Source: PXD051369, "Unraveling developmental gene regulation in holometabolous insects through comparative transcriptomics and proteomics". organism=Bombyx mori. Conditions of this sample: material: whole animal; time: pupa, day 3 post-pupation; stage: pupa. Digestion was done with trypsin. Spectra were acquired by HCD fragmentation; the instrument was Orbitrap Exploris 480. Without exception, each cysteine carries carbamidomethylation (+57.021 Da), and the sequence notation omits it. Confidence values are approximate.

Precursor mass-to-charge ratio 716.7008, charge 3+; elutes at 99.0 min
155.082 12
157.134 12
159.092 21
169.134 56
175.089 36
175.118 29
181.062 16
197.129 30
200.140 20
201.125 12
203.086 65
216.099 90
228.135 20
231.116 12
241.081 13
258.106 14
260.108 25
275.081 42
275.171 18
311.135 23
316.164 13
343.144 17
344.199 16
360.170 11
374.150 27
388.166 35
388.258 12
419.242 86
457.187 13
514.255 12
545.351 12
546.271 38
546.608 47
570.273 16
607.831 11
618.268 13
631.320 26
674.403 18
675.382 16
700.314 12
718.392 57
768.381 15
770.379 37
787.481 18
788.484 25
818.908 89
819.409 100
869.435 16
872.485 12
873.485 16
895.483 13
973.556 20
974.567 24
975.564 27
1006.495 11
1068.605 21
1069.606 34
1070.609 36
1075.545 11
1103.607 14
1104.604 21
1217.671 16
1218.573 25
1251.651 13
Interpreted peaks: y1 +R at 175.118, y3 +PF at 419.242, y5 +PD at 631.320, y6 +H at 768.381, y9 +HAV at 1075.545, y13++ at 770.379, y14++ +P at 818.908, b2 +MA at 203.086, b3 +I at 316.164, a2 at 175.089, y14++ M+1 at 819.409
Leading candidate: MAIPVPPGFYHAVHPDPFR (confidence 0.99)
PTMs: none
Formula: C103H146N26O23S
Precursor mass error: +1.4 ppm
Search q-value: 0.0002
Protein: Alanine--glyoxylate aminotransferase 2, mitochondrial (A0A8R1WNA8)
Order taken from the database: M1-A2, P4-V5, P7-Y10, H11-V13, P15-D16, P17-F18